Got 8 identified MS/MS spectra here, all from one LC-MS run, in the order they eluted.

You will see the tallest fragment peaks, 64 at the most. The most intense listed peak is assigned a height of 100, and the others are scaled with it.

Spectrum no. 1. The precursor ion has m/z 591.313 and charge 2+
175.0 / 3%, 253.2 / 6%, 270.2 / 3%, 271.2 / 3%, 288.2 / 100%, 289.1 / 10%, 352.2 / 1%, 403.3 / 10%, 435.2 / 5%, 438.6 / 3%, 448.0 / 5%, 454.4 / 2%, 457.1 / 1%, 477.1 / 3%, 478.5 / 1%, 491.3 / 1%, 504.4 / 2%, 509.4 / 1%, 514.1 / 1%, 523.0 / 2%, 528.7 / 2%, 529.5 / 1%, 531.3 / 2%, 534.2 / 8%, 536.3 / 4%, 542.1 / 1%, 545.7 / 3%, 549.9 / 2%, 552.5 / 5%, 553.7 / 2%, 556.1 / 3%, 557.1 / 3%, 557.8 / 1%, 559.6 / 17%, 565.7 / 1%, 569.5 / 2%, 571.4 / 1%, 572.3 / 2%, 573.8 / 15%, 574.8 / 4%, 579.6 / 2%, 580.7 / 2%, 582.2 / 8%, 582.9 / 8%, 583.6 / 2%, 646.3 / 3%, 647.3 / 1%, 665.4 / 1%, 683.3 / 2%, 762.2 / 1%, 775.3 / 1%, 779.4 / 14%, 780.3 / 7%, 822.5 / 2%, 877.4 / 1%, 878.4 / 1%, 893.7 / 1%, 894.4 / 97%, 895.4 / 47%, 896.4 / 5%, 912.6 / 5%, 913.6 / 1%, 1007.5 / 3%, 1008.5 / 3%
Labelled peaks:
| m/z | ion |
|---|---|
| 288.2 | y2 +LR |
| 403.3 | y3 +D |
| 536.3 | b4 |
| 779.4 | b6 +QD |
| 894.4 | b7 +D |
| 1007.5 | b8 +L |
| 271.2 | y2-NH3 |
| 253.2 | b2-NH3 |
| 780.3 | b6 iso1 |
| 895.4 | b7 iso1 |
Assignment: LRHEQDDLR
ID confidence: 99%
Explained intensity: 62%
Measured neutral mass: 1180.611 Da
Order not shown by the fragments: L1-E4, Q5-D6

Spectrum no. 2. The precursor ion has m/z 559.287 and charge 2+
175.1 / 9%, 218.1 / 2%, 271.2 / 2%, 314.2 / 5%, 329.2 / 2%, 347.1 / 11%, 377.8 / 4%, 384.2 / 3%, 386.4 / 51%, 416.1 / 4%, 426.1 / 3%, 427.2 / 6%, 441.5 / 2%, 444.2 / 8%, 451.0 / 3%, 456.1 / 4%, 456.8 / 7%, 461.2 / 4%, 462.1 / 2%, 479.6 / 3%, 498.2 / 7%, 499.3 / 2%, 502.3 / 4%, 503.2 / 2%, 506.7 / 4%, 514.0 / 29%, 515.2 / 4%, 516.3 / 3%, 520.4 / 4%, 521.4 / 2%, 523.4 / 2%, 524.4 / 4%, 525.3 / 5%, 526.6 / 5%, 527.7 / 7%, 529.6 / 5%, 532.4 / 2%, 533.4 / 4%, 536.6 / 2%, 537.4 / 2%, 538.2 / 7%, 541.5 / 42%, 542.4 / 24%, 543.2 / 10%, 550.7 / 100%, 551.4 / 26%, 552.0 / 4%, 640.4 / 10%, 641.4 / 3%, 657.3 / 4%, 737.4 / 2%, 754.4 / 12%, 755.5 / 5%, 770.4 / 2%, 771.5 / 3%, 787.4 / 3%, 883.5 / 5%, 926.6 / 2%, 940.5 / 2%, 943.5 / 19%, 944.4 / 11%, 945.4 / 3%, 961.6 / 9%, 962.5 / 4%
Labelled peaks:
| m/z | ion |
|---|---|
| 175.1 | y1 +R |
| 444.2 | y3 +IR |
| 771.5 | y6 +NVN |
| 386.4 | y6^2 |
| 218.1 | b2 +C[Carbamidomethyl]G |
| 347.1 | b3 +E |
| 461.2 | b4 +N |
| 787.4 | b7 +VNI |
| 943.5 | b8 +R |
| 314.2 | y2-NH3 |
| 427.2 | y3-NH3 |
| 640.4 | y5-NH3 |
| 754.4 | y6-NH3 |
| 883.5 | y7-NH3 |
| 940.5 | y8-NH3 |
| 770.4 | b7-NH3 |
| 550.7 | precursor-H2O^2 |
| 641.4 | y5-NH3 iso1 |
| 755.5 | y6-NH3 iso1 |
| 944.4 | b8 iso1 |
Assignment: C[Carbamidomethyl]GENVNIRR
ID confidence: 99%
Explained intensity: 50%
Measured neutral mass: 1116.559 Da
Order not shown by the fragments: C1-G2, V5-N6

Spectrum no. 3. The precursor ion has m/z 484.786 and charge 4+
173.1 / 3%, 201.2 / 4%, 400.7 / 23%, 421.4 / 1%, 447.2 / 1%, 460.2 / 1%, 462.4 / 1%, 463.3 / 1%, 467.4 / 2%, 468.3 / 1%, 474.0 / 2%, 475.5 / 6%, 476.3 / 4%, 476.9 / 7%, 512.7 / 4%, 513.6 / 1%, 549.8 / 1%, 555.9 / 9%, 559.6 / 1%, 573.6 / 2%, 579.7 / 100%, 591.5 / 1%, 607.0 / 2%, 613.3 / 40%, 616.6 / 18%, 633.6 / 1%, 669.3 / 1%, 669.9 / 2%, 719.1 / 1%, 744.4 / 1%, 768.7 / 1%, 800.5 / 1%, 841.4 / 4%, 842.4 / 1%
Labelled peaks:
| m/z | ion |
|---|---|
| 512.7 | y14^3 |
| 555.9 | y15^3 +E |
| 579.7 | y16^3 +A |
| 613.3 | y17^3 +T |
| 201.2 | b2 +VT |
| 841.4 | b9 |
| 173.1 | a2 |
| 616.6 | b12-H2O^2 or b12-NH3^2 |
| 842.4 | b9 iso1 |
Assignment: VTAEVVGQGRHDKVSIIK
ID confidence: 99%
Explained intensity: 74%
Measured neutral mass: 1935.115 Da
Order not shown by the fragments: V5-G9, R10-K18

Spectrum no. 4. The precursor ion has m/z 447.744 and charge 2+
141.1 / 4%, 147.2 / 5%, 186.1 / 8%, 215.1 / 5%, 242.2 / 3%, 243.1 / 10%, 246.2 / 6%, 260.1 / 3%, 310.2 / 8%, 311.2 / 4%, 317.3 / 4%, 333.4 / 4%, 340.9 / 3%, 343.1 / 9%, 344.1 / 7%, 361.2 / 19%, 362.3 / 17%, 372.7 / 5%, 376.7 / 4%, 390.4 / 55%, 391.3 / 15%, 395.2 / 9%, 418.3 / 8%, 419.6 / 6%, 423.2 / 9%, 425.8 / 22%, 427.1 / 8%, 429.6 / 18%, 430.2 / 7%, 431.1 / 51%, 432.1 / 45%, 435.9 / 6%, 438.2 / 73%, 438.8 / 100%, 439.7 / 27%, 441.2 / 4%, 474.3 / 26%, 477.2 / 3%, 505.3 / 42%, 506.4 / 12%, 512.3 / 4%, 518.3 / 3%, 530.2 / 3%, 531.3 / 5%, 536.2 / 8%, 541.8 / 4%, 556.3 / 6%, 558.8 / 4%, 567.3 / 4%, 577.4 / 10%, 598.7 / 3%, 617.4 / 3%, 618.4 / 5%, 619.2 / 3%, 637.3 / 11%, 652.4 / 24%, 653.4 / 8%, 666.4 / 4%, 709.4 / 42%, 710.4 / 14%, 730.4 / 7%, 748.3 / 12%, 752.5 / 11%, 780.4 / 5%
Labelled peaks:
| m/z | ion |
|---|---|
| 147.2 | y1 +K |
| 260.1 | y2 +I |
| 317.3 | y3 +G |
| 418.3 | y4 +T |
| 505.3 | y5 +S |
| 652.4 | y6 +F |
| 709.4 | y7 +G |
| 780.4 | y8 +A |
| 186.1 | b3 +GGA |
| 243.1 | b4 +G |
| 477.2 | b6 +FS |
| 748.3 | b9 +TGI |
| 242.2 | y2-H2O |
| 730.4 | b9-H2O |
| 215.1 | a4 |
| 438.8 | precursor-H2O^2 |
| 506.4 | y5 iso1 |
| 653.4 | y6 iso1 |
| 710.4 | y7 iso1 |
Assignment: GGAGFSTGIK
ID confidence: 99%
Explained intensity: 36%
Measured neutral mass: 893.473 Da
Order not shown by the fragments: none

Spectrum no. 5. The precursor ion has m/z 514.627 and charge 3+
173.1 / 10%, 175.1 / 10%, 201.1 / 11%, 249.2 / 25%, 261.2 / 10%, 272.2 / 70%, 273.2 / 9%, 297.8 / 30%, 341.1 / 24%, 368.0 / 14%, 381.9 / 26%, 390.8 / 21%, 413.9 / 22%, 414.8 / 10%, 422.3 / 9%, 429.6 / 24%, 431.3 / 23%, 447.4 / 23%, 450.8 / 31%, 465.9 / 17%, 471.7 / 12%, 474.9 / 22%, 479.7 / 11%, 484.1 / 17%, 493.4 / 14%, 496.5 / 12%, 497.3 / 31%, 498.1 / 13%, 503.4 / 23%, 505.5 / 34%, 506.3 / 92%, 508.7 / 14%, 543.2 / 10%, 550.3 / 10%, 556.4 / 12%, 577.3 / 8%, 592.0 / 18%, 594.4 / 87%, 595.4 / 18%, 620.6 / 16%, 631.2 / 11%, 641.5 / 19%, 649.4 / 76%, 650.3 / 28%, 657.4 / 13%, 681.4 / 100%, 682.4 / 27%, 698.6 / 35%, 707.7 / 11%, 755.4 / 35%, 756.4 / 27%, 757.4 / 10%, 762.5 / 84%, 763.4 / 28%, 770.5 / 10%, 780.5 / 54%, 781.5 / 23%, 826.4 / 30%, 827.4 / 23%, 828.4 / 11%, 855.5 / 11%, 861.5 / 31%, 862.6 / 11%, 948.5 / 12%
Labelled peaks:
| m/z | ion |
|---|---|
| 261.2 | y2 +NK |
| 497.3 | y4 +HV |
| 249.2 | y4^2 |
| 594.4 | y5 +P |
| 297.8 | y5^2 |
| 681.4 | y6 +S |
| 341.1 | y6^2 |
| 780.5 | y7 +V |
| 390.8 | y7^2 |
| 447.4 | y8^2 +L |
| 550.3 | b4 |
| 649.4 | b5 +V |
| 762.5 | b6 +L |
| 861.5 | b7 +V |
| 948.5 | b8 +S |
| 474.9 | b8^2 |
| 592.0 | b10^2 +PH |
| 641.5 | b11^2 +V |
| 698.6 | b12^2 +N |
| 577.3 | y5-NH3 |
| 381.9 | b6^2 or y7-H2O^2 |
| 431.3 | b7^2 or b3-H2O |
| 508.7 | precursor-H2O^3 |
| 498.1 | y4 iso1 |
| 595.4 | y5 iso1 |
| 650.3 | b5 iso1 |
| 682.4 | y6 iso1 |
| 763.4 | b6 iso1 |
| 781.5 | y7 iso1 |
| 862.6 | b7 iso1 |
Assignment: ERYTVLVSPHVNK
ID confidence: 99%
Explained intensity: 58%
Measured neutral mass: 1540.859 Da
Order not shown by the fragments: E1-T4

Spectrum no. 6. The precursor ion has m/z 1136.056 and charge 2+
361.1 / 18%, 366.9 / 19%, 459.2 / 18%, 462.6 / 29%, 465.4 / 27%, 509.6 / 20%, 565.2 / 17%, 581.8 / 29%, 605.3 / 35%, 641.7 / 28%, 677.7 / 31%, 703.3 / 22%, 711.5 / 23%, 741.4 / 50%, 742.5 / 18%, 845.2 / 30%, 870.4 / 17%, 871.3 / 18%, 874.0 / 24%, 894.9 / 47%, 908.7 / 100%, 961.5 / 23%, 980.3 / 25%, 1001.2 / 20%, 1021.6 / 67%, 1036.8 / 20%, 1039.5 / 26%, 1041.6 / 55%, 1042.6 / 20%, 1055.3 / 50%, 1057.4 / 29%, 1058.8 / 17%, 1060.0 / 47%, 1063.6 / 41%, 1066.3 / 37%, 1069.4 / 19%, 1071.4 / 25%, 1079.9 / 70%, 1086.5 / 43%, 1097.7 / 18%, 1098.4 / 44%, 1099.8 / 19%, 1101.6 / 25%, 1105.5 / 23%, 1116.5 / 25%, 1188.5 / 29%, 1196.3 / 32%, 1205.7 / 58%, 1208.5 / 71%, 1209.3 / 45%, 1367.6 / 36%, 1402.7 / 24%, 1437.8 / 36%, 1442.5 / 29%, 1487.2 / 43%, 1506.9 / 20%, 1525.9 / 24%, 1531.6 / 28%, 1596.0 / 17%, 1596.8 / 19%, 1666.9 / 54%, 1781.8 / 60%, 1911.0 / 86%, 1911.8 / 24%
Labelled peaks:
| m/z | ion |
|---|---|
| 361.1 | y4 |
| 605.3 | y6 +DE |
| 1063.6 | y12 |
| 1205.7 | y14 +AA |
| 1021.6 | y23^2 |
| 1057.4 | y24^2 +A |
| 741.4 | b9 |
| 870.4 | b10 +E |
| 1066.3 | b12 +PV |
| 1208.5 | b14 +AA |
| 1437.8 | b17 +SAA |
| 1596.0 | b19 +SA |
| 1666.9 | b20 +A |
| 1781.8 | b21 +D |
| 1911.0 | b22 +E |
| 1116.5 | y13-H2O |
| 1506.9 | b18-H2O |
| 742.5 | b9 iso1 |
| 1596.8 | b19 iso1 |
| 1911.8 | b22 iso1 |
Assignment: SAAPASGKAEPVAASAASAADEPSAS
ID confidence: 90%
Explained intensity: 37%
Measured neutral mass: 2270.097 Da
Order not shown by the fragments: S1-A2, P4-A9, P11-V12, S15-A17, S18-A19, P23-S26

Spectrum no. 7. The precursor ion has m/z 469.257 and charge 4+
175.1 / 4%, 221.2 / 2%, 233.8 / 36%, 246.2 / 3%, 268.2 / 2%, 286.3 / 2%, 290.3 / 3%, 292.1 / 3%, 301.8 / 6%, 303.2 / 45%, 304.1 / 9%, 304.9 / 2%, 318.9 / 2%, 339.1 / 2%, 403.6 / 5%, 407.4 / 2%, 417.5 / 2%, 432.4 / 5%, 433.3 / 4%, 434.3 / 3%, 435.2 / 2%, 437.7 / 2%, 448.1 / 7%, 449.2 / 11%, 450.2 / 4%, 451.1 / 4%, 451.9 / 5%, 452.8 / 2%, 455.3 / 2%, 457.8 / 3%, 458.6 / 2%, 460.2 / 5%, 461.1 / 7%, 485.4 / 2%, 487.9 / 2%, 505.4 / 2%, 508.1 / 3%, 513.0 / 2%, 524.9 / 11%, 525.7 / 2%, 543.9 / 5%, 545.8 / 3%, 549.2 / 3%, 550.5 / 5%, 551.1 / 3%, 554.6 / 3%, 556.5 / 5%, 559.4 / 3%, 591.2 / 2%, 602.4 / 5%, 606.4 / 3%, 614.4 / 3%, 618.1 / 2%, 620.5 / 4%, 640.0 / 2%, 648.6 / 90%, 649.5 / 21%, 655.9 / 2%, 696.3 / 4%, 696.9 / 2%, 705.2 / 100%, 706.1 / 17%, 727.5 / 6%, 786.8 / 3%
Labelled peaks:
| m/z | ion |
|---|---|
| 175.1 | y1 +R |
| 246.2 | y2 +A |
| 303.2 | y3 +G |
| 233.8 | y4^2 +Y |
| 556.5 | y10^2 |
| 648.6 | b11^2 |
| 705.2 | b12^2 +I |
| 524.9 | b13^3 +Y |
| 449.2 | y4-NH3 |
| 450.2 | y4-NH3 iso1 |
Assignment: KQIDDYTKFVGIYGAR
ID confidence: 99%
Explained intensity: 60%
Measured neutral mass: 1872.999 Da
Order not shown by the fragments: K1-Y6, T7-G11

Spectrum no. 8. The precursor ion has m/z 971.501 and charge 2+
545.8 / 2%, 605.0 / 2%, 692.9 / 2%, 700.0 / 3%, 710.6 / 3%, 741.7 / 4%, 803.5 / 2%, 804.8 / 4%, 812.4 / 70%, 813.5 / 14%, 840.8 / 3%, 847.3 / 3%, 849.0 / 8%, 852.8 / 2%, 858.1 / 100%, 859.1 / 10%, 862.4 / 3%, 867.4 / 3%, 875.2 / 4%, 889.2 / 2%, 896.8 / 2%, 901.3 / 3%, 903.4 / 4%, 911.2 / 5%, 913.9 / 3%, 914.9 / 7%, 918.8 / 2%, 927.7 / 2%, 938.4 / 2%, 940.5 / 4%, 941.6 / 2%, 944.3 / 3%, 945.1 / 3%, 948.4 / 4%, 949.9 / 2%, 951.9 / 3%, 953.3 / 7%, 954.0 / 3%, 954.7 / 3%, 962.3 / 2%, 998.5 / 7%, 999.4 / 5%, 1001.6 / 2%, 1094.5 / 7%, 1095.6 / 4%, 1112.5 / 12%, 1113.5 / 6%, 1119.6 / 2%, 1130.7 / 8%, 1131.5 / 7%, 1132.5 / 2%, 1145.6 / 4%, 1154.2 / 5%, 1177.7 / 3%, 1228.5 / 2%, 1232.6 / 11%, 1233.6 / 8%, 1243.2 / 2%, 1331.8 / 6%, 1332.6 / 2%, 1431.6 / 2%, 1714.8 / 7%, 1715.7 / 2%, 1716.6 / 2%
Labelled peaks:
| m/z | ion |
|---|---|
| 812.4 | y7 |
| 998.5 | y9 +SV |
| 1145.6 | y10 +F |
| 1232.6 | y11 +S |
| 1331.8 | y12 +V |
| 1714.8 | y16 |
| 858.1 | y16^2 |
| 710.6 | b7 |
| 1130.7 | b11 |
| 1112.5 | b11-H2O |
| 813.5 | y7 iso1 |
| 999.4 | y9 iso1 |
| 1233.6 | y11 iso1 |
| 1332.6 | y12 iso1 |
| 1715.7 | y16 iso1 |
Assignment: VQPGTQVSFSVPGEEQPR
ID confidence: 90%
Explained intensity: 61%
Measured neutral mass: 1940.987 Da
Order not shown by the fragments: V1-Q2, P3-Q6, S10-V11, P12-R18

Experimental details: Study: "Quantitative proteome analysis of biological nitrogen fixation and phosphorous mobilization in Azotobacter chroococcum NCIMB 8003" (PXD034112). Label-free quantitative proteomics of the free-living diazotroph Azotobacter chroococcum grown under nitrogen-fixing (diazotrophic) and/or phosphorus-mobilizing conditions. Cells were sampled at matched growth and consumption rates to compare proteome changes between conditions. The dataset was later reanalysed to test how statistical methods affect functional enrichment. The sample: organism: Azotobacter chroococcum; strain: NCIMB 8003; material: cells. Enzymatic digestion was performed using trypsin. The peptide ions were fragmented by CID; the mass spectrometer was Orbitrap Fusion. The fragment scans are low resolution (about ±0.5 m/z).